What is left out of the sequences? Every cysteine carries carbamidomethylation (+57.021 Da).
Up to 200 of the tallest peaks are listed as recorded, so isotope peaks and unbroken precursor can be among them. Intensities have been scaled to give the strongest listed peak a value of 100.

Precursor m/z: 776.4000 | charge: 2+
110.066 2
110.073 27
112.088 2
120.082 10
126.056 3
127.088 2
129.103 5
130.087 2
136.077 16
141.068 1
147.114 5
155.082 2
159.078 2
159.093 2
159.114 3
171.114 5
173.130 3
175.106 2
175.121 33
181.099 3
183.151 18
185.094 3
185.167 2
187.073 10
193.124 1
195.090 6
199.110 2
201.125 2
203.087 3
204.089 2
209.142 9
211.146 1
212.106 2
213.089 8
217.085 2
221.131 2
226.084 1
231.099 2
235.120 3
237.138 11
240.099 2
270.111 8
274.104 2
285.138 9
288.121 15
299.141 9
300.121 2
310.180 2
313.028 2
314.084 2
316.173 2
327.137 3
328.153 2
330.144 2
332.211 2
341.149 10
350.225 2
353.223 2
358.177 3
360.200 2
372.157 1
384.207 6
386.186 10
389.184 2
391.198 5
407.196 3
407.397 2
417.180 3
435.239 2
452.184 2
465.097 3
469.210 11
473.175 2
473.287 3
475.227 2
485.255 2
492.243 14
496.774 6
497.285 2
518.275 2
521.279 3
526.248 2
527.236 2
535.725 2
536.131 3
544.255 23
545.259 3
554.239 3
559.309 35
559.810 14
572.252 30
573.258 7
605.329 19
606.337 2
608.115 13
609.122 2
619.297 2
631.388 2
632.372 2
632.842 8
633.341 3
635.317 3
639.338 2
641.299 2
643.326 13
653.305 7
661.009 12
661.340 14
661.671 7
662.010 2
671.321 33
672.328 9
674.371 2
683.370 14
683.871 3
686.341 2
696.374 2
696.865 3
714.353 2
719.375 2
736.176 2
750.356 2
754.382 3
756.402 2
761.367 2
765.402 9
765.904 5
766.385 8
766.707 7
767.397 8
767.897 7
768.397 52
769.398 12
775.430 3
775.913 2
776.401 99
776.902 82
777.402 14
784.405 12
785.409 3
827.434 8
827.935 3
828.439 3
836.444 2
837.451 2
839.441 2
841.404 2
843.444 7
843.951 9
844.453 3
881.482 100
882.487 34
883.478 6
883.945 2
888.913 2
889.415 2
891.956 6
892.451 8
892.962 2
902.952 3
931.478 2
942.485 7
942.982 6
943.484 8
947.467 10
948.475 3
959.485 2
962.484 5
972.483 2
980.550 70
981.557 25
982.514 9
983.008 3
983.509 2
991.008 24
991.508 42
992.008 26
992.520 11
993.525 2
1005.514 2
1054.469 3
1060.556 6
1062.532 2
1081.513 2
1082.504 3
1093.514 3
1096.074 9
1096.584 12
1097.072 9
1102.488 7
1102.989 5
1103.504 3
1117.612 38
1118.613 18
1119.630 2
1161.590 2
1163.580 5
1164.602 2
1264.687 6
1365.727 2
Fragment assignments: 110.073 immonium H | 112.088 immonium R-NH3 | 120.082 immonium F | 136.077 immonium Y | 159.078 a2 | 175.121 y1 | 187.073 b2 | 209.142 int HV-CO | 213.089 int ET-H2O | 217.085 int TD | 231.099 int ET | 237.138 int HV | 270.111 b3-H2O | 285.138 int FH | 288.121 b3 | 384.207 int FHV | 386.186 int TFH | 391.198 y3 | 417.180 b4-H2O | 485.255 int TFHV | 492.243 y4 | 544.255 a5 | 545.259 a5 13C | 554.239 b5-H2O | 559.309 y9^2 | 559.810 y9^2 13C | 572.252 b5 | 573.258 b5 13C | 605.329 y5 | 606.337 y5 13C | 632.842 y10^2 | 633.341 y10^2 13C | 643.326 a6 | 653.305 b6-H2O | 671.321 b6 | 672.328 b6 13C | 683.370 y11^2 | 683.871 y11^2 13C | 767.397 precursor-H2O^2 | 767.897 precursor-H2O^2 13C | 768.397 y6 | 769.398 y6 13C | 776.401 precursor^2 | 776.902 precursor^2 13C | 777.402 precursor^2 13C2 | 784.405 b7 | 785.409 b7 13C | 881.482 y7 | 882.487 y7 13C | 947.467 b8 | 948.475 b8 13C | 980.550 y8 | 981.557 y8 13C | 1060.556 b9 | 1117.612 y9 | 1118.613 y9 13C | 1264.687 y10 | 1365.727 y11
ID: GETFHVLYLTTDR (confidence 99%)
Elemental formula: C70H106N18O22; Calculated monoisotopic mass: 1550.7729 Da; Intensity explained: 63%; Bonds covered: 10 of 12; Source protein: Semaphorin-7A (SEMA7A, O75326); Organism: Homo sapiens

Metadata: The sample derives from Homo sapiens. How were the ions fragmented? By HCD.